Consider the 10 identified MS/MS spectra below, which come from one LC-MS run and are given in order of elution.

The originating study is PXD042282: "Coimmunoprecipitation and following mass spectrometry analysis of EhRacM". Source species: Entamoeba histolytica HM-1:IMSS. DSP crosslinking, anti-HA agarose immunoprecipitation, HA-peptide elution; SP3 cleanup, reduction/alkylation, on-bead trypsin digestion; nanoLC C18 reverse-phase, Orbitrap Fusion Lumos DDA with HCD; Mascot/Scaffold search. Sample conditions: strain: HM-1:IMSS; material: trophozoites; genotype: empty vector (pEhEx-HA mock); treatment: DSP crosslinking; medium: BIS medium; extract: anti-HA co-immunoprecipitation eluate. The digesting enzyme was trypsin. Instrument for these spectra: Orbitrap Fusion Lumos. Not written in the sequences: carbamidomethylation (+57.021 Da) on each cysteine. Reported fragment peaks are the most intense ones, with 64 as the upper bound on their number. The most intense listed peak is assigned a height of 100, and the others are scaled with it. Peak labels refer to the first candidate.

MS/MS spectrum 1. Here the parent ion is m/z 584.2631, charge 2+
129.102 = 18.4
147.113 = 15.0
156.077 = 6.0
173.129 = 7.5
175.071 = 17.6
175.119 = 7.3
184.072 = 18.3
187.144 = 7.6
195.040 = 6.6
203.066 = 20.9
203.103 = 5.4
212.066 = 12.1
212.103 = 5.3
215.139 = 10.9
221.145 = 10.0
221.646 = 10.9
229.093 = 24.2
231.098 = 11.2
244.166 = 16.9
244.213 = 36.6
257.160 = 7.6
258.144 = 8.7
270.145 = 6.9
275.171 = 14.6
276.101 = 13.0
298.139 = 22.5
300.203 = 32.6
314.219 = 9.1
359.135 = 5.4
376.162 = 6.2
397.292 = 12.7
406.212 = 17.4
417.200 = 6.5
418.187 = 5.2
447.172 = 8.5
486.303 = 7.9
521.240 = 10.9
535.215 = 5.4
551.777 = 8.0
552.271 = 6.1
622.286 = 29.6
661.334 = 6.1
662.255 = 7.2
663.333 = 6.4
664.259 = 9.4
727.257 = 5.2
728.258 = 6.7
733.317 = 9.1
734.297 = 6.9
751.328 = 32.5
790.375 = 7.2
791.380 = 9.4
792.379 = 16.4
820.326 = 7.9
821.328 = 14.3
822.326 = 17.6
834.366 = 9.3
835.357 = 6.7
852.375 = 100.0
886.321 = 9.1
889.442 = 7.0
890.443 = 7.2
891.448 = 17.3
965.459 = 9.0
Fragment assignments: 147.113 (y1), 275.171 (y2), 406.212 (y3), 521.240 (y4), 622.286 (y5), 751.328 (y6), 852.375 (y7), 965.459 (y8), 203.066 (b2), 417.200 (b4), 129.102 (y1-H2O), 257.160 (y2-H2O), 258.144 (y2-NH3), 733.317 (y6-H2O), 734.297 (y6-NH3), 834.366 (y7-H2O), 835.357 (y7-NH3), 298.139 (b3-H2O), 175.071 (a2), 187.144 (internal-IT-CO), 203.103 (internal-TE-CO), 215.139 (internal-IT), 231.098 (internal-TE), 447.172 (internal-TETD)
Matches:
* DSITETDMQK [0.99]
Formula: C46H78N12O21S
Share of listed intensity explained: 48%
Backbone bonds with an ion: 8 of 9
Residues the ladder does not order: D1-S2
Further peaks fit a co-eluting peptide: AGM[+15.9949]VECLGSPK [z=2] - 244.166 (y2), 276.101 (b3), 661.334 (y6), 790.375 (y7), 889.442 (y8)

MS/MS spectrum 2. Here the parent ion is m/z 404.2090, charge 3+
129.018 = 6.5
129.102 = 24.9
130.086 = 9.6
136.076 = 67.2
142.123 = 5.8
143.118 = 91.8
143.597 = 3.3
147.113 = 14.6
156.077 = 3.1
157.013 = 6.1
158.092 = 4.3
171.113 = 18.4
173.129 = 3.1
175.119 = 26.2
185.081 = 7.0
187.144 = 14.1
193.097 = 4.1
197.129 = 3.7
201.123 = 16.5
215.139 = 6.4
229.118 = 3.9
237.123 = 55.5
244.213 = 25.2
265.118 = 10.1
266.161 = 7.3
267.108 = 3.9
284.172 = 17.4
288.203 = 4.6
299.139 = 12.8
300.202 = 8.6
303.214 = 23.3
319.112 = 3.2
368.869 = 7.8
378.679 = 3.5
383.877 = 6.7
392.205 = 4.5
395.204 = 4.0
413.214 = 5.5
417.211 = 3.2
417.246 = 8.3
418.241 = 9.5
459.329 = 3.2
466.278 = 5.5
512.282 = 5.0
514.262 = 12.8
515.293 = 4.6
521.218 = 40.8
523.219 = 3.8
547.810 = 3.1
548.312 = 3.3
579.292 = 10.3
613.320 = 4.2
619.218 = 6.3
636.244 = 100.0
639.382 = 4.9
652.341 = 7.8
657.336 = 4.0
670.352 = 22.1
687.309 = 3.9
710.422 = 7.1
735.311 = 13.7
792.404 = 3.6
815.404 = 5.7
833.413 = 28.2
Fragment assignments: 147.113 (y1), 284.172 (y2), 413.214 (y3), 512.282 (y4), 670.352 (y6), 833.413 (y7), 417.211 (y7 2+), 215.139 (b2), 129.102 (y1-H2O), 130.086 (y1-NH3), 266.161 (y2-H2O), 395.204 (y3-H2O), 652.341 (y6-H2O), 815.404 (y7-H2O), 197.129 (b2-H2O), 187.144 (a2), 136.076 (immonium Y)
Matches:
* ITYYGTVEHK [0.99]
Formula: C56H83N13O17
Share of listed intensity explained: 28%
Backbone bonds with an ion: 7 of 9
Residues the ladder does not order: I1-T2, G5-T6

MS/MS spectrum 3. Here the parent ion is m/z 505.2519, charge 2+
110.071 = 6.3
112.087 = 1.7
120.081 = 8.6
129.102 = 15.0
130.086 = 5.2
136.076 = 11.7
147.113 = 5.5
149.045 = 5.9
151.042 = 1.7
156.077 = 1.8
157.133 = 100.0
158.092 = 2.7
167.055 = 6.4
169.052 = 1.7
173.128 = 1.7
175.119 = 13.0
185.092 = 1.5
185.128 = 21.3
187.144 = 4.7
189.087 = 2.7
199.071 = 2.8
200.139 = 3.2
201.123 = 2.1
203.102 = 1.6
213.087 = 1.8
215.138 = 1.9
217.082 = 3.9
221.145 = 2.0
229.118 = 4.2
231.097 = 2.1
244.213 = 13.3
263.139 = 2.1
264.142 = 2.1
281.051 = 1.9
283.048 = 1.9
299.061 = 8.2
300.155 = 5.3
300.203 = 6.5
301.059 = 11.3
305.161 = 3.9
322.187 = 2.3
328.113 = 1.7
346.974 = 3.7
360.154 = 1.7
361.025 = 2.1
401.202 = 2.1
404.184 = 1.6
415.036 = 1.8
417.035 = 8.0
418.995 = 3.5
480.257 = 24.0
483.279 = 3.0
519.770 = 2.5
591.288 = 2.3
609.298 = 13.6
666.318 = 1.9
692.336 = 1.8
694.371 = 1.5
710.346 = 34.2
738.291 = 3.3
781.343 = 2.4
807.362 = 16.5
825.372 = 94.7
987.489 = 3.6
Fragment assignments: 175.119 (y1), 322.187 (y2), 480.257 (y4), 609.298 (y5), 710.346 (y6), 825.372 (y7), 185.128 (b2), 300.155 (b3), 401.202 (b4), 158.092 (y1-NH3), 305.161 (y2-NH3), 591.288 (y5-H2O), 692.336 (y6-H2O), 807.362 (y7-H2O), 404.184 (y7-H2O 2+), 157.133 (a2), 189.087 (internal-DT-CO), 199.071 (internal-DT-H2O), 201.123 (internal-ID-CO), 203.102 (internal-TE-CO), 213.087 (internal-TE-H2O), 217.082 (internal-DT), 229.118 (internal-ID), 231.097 (internal-TE), 112.087 (immonium R-NH3), 120.081 (immonium F)
Matches:
* AIDTEGTFR [0.99]
Formula: C43H68N12O16
Share of listed intensity explained: 69%
Backbone bonds with an ion: 6 of 8
Residues the ladder does not order: A1-I2, G6-T7

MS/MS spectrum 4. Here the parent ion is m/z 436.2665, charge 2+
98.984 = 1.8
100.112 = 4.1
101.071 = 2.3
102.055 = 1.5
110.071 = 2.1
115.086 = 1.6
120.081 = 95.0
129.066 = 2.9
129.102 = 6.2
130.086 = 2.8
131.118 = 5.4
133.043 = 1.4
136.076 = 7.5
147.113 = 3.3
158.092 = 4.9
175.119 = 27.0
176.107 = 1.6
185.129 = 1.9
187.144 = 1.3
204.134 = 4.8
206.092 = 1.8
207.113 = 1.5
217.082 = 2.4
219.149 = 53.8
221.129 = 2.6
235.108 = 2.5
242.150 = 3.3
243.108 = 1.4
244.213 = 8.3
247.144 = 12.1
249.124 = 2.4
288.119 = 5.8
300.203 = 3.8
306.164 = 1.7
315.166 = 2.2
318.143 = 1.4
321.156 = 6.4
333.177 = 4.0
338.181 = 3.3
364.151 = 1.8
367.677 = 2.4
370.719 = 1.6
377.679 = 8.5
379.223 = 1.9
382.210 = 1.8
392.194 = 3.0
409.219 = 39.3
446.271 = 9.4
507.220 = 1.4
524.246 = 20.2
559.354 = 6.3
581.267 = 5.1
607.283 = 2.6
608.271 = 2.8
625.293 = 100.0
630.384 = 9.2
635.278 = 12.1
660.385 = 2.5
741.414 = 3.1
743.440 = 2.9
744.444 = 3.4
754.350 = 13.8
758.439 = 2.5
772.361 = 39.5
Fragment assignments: 147.113 (y1), 204.134 (y2), 333.177 (y3), 630.384 (y6), 758.439 (y7), 242.150 (b2), 129.102 (y1-H2O), 130.086 (y1-NH3), 315.166 (y3-H2O), 741.414 (y7-NH3), 370.719 (y7-H2O 2+), 101.071 (immonium Q), 102.055 (immonium E)
Matches:
* IQAIIEGK [0.90]
Formula: C39H70N10O12
Share of listed intensity explained: 8%
Backbone bonds with an ion: 5 of 7
Residues the ladder does not order: A3-I5
Further peaks fit a co-eluting peptide: VFTDAYR [z=2] - 175.119 (y1), 247.144 (b2), 338.181 (y2), 409.219 (y3), 524.246 (y4), 625.293 (y5), 772.361 (y6)

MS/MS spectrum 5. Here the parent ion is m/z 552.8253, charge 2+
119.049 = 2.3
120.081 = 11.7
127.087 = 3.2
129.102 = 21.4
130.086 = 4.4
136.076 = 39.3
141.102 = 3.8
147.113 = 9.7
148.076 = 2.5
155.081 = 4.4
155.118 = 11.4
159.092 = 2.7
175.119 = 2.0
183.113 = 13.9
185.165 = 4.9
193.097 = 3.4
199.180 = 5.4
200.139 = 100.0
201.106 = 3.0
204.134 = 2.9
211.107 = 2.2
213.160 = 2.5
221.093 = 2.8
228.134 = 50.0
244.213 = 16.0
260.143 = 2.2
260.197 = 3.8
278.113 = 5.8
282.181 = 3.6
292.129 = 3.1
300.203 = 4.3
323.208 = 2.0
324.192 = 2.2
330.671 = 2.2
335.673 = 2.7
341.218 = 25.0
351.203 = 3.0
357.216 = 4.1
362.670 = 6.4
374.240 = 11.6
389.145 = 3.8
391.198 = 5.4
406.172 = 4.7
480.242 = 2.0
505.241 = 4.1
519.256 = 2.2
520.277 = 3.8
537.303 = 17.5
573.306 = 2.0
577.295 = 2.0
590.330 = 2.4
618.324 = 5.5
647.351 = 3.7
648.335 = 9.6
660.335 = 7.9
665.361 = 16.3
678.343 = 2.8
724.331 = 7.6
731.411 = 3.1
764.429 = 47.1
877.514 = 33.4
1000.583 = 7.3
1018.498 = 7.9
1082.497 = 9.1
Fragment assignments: 147.113 (y1), 260.197 (y2), 374.240 (y3), 537.303 (y4), 665.361 (y5), 764.429 (y6), 877.514 (y7), 228.134 (b2), 341.218 (b3), 731.411 (b6), 129.102 (y1-H2O), 130.086 (y1-NH3), 357.216 (y3-NH3), 520.277 (y4-NH3), 648.335 (y5-NH3), 211.107 (b2-NH3), 323.208 (b3-H2O), 324.192 (b3-NH3), 200.139 (a2), 185.165 (internal-IV-CO), 213.160 (internal-IV), 278.113 (internal-YN), 292.129 (internal-QY), 391.198 (internal-VQY), 406.172 (internal-QYN), 505.241 (internal-VQYN), 519.256 (internal-QYNL), 136.076 (immonium Y)
Matches:
* NLIVQYNLK [0.99]
Formula: C51H85N13O14
Share of listed intensity explained: 71%
Backbone bonds with an ion: 7 of 8
Residues the ladder does not order: N1-L2

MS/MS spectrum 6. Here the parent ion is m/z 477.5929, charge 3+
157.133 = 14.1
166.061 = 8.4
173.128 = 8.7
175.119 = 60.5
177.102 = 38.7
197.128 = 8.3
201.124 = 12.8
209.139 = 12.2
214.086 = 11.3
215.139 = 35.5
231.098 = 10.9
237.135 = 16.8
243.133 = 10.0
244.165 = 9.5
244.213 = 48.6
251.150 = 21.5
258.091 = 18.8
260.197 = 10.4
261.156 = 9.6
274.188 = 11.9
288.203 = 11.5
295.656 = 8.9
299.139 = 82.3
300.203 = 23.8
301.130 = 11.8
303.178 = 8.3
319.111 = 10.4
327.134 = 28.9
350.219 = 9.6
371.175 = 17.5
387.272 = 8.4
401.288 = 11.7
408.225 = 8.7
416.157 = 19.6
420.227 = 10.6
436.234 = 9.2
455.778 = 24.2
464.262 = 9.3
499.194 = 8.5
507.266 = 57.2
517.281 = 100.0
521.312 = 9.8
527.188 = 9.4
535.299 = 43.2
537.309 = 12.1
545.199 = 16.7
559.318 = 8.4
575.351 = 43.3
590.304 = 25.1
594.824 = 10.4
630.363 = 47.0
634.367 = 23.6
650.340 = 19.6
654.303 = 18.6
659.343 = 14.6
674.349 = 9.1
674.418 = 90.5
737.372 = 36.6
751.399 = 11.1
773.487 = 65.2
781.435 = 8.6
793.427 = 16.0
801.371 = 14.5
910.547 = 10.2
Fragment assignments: 175.119 (y1), 288.203 (y2), 401.288 (y3), 575.351 (y5), 674.418 (y6), 773.487 (y7), 910.547 (y8), 455.778 (y8 2+), 537.309 (y9 2+), 594.824 (y10 2+), 659.343 (y11 2+), 243.133 (b2), 650.340 (y11-H2O 2+), 215.139 (a2), 416.157 (internal-DYH), 545.199 (internal-EDYH)
Matches:
* LEDYHVVSSIIR [0.99]
Formula: C64H103N17O20
Share of listed intensity explained: 32%
Backbone bonds with an ion: 10 of 11
Residues the ladder does not order: none

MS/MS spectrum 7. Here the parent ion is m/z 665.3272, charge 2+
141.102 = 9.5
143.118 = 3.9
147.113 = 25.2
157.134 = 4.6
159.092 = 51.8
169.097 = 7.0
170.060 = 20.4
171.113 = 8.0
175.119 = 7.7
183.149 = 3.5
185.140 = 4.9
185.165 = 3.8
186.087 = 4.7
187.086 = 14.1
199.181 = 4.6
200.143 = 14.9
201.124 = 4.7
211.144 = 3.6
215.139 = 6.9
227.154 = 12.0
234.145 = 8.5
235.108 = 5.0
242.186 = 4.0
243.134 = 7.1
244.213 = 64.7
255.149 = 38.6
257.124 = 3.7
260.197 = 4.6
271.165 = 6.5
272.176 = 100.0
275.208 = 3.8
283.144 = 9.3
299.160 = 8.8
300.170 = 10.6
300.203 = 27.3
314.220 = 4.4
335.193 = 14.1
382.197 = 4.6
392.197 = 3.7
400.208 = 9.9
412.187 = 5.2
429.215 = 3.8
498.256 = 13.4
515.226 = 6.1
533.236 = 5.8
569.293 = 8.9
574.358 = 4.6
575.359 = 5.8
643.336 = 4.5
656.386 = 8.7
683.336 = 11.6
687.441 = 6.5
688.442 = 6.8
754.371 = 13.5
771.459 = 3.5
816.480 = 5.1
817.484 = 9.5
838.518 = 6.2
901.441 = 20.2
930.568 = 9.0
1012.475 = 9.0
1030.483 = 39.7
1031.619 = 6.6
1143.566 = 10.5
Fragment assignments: 147.113 (y1), 234.145 (y2), 335.193 (y3), 498.256 (y4), 569.293 (y5), 683.336 (y6), 754.371 (y7), 901.441 (y8), 1030.483 (y9), 1143.566 (y10), 300.170 (b2), 429.215 (b3), 1012.475 (y9-H2O), 272.176 (a2), 186.087 (internal-AN), 215.139 (internal-IE-CO), 235.108 (internal-AY), 243.134 (internal-IE), 257.124 (internal-ANA), 159.092 (immonium W)
Matches:
* WIEFANAYTSK [0.99]
Formula: C63H88N14O18
Share of listed intensity explained: 47%
Backbone bonds with an ion: 10 of 10
Residues the ladder does not order: none

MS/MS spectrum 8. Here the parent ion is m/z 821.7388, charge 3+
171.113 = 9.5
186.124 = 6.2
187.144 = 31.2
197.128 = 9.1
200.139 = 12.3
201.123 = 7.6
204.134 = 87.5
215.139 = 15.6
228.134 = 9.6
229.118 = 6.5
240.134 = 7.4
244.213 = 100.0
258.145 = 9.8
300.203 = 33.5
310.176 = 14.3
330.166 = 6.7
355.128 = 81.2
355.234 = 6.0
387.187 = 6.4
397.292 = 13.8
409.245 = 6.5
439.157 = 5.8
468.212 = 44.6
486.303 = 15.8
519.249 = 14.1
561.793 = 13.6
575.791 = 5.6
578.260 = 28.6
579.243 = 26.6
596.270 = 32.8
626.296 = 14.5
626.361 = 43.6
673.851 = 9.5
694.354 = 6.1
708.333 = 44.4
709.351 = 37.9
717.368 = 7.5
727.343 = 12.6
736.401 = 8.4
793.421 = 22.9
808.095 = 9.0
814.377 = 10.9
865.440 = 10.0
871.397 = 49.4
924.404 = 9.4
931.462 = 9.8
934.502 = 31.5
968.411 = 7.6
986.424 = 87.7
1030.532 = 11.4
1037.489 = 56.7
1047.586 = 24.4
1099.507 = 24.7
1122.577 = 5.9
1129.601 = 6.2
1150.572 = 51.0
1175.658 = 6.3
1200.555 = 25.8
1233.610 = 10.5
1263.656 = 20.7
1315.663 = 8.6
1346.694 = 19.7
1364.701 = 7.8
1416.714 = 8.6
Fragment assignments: 310.176 (y2), 409.245 (y3), 626.296 (y5), 727.343 (y6), 814.377 (y7), 871.397 (y8), 986.424 (y9), 1099.507 (y10), 1200.555 (y11), 171.113 (b2), 258.145 (b3), 736.401 (b7), 865.440 (b8), 1037.489 (b10), 519.249 (b10 2+), 1150.572 (b11), 575.791 (b11 2+), 1263.656 (b12), 1364.701 (b13), 968.411 (y9-H2O), 240.134 (b3-H2O), 1346.694 (b13-H2O), 673.851 (b13-H2O 2+), 1122.577 (a11), 330.166 (internal-SLE), 387.187 (internal-GSLE), 439.157 (internal-HEGD)
Matches:
* IGSLEVHEGDILTIDGSTGCVYK [0.99]
Formula: C106H171N27O38S
Share of listed intensity explained: 37%
Backbone bonds with an ion: 15 of 22
Residues the ladder does not order: I1-G2, L4-H7, G9-D10, G19-C20, Y22-K23
Further peaks fit a co-eluting peptide: NLTGEVVDVWQQQK [z=2] - 228.134 (b2), 717.368 (y5), 931.462 (y7), 1030.532 (y8), 1129.601 (y9), 1315.663 (y11), 1416.714 (y12)

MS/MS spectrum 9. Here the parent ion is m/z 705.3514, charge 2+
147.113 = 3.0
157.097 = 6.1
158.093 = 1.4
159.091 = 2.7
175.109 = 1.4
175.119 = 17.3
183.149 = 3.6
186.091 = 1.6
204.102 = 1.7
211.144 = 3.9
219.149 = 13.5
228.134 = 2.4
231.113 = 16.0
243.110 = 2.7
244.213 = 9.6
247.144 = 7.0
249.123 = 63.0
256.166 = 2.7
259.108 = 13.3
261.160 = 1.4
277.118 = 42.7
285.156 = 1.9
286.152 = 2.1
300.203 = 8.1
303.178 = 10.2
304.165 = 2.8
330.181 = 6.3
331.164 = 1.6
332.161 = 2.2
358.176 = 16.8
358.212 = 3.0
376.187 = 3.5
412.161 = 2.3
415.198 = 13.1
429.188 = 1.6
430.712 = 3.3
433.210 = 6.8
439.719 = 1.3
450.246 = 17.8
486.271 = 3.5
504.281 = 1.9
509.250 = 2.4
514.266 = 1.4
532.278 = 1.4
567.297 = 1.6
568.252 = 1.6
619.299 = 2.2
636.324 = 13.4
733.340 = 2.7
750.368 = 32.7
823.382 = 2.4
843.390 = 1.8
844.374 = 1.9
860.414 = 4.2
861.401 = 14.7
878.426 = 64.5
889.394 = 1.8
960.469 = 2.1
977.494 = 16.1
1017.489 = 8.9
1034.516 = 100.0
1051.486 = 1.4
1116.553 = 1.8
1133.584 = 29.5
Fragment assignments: 175.119 (y1), 303.178 (y2), 450.246 (y3), 636.324 (y4), 750.368 (y5), 878.426 (y6), 439.719 (y6 2+), 977.494 (y7), 1034.516 (y8), 1133.584 (y9), 567.297 (y9 2+), 277.118 (b2), 376.187 (b3), 433.210 (b4), 532.278 (b5), 158.093 (y1-NH3), 286.152 (y2-NH3), 619.299 (y4-NH3), 733.340 (y5-NH3), 861.401 (y6-NH3), 1017.489 (y8-NH3), 509.250 (y8-NH3 2+), 1116.553 (y9-NH3), 259.108 (b2-H2O), 358.176 (b3-H2O), 415.198 (b4-H2O), 514.266 (b5-H2O), 249.123 (a2), 504.281 (a5), 157.097 (internal-VG), 219.149 (internal-FV-CO), 228.134 (internal-VQ), 243.110 (internal-QN), 247.144 (internal-FV), 256.166 (internal-VGV), 285.156 (internal-GVQ), 304.165 (internal-FVG), 429.188 (internal-QNW), 159.091 (immonium W)
Matches:
* EFVGVQNWFQR [0.99]
Formula: C66H92N18O17
Share of listed intensity explained: 86%
Backbone bonds with an ion: 9 of 10
Residues the ladder does not order: E1-F2

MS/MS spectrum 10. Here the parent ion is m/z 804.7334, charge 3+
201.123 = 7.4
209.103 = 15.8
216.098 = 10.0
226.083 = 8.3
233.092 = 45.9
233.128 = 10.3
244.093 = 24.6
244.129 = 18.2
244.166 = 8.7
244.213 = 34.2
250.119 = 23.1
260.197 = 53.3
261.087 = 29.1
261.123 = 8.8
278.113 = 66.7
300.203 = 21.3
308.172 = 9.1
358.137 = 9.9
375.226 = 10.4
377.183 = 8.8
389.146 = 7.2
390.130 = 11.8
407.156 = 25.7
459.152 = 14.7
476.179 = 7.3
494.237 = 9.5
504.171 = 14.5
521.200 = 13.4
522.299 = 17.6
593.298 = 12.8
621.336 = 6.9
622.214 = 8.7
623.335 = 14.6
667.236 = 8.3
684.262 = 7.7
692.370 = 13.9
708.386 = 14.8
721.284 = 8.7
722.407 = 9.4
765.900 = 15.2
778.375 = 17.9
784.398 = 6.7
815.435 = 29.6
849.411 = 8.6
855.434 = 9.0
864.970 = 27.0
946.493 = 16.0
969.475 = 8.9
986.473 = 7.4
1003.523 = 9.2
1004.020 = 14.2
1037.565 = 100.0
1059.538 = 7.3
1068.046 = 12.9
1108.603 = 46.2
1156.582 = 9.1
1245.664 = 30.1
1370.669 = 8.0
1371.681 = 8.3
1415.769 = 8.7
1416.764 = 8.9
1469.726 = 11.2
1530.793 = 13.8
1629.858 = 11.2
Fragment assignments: 260.197 (y2), 375.226 (y3), 722.407 (y6), 1037.565 (y9), 1108.603 (y10), 1245.664 (y11), 623.335 (y11 2+), 1415.769 (y13), 708.386 (y13 2+), 1530.793 (y14), 765.900 (y14 2+), 1629.858 (y15), 815.435 (y15 2+), 864.970 (y16 2+), 946.493 (y17 2+), 1003.523 (y18 2+), 1068.046 (y19 2+), 278.113 (b2), 407.156 (b3), 521.200 (b4), 684.262 (b5), 1059.538 (y19-NH3 2+), 261.087 (b2-NH3), 389.146 (b3-H2O), 390.130 (b3-NH3), 504.171 (b4-NH3), 667.236 (b5-NH3), 250.119 (a2), 201.123 (internal-SI), 209.103 (internal-HA), 216.098 (internal-NE-CO), 226.083 (internal-NE-H2O), 244.093 (internal-NE), 308.172 (internal-GLH), 358.137 (internal-NEN), 377.183 (internal-NYV), 1004.020 (y18 2+ iso1), 1416.764 (y13 iso1)
Matches:
* YNENYVVDGLHAPAFSIFDIK [0.99]
Formula: C113H162N26O33
Share of listed intensity explained: 69%
Backbone bonds with an ion: 13 of 20
Residues the ladder does not order: Y1-N2, G9-L10, P13-F15, S16-F18, I20-K21